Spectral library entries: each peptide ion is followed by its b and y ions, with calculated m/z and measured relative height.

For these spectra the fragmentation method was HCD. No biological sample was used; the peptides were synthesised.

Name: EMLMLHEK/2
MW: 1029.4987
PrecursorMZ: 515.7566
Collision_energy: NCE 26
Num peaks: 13
147.113 18 y1
261.090 30 b2
276.155 18 y2
329.173 6 y5²⁺
374.174 13 b3
385.715 40 y6²⁺
413.214 49 y3
451.235 6 y7²⁺
526.298 76 y4
657.339 92 y5
770.423 100 y6
884.400 6 b7
901.463 5 y7

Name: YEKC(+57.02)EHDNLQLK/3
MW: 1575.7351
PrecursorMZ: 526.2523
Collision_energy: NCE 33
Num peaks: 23
147.113 43 y1
260.197 33 y2
293.113 30 b2
388.255 8 y3
424.174 8 b6²⁺
434.238 13 y7²⁺
481.687 13 b7²⁺
498.759 3 y8²⁺
501.340 8 y4
538.709 21 b8²⁺
578.774 44 y9²⁺
595.251 23 b9²⁺
615.382 23 y5
642.822 100 y10²⁺
659.280 23 b10²⁺
707.343 49 y11²⁺
710.281 3 b5
715.822 3 b11²⁺
730.409 28 y6
867.468 11 y7
996.511 7 y8
1156.542 8 y9
1189.494 3 b9

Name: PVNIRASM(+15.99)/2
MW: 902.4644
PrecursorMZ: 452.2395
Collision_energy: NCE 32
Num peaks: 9
166.053 27 y1
197.128 25 b2
253.085 4 y2
311.171 8 b3
480.223 9 y4
593.308 15 y5
707.350 100 y6
738.426 4 b7
806.419 57 y7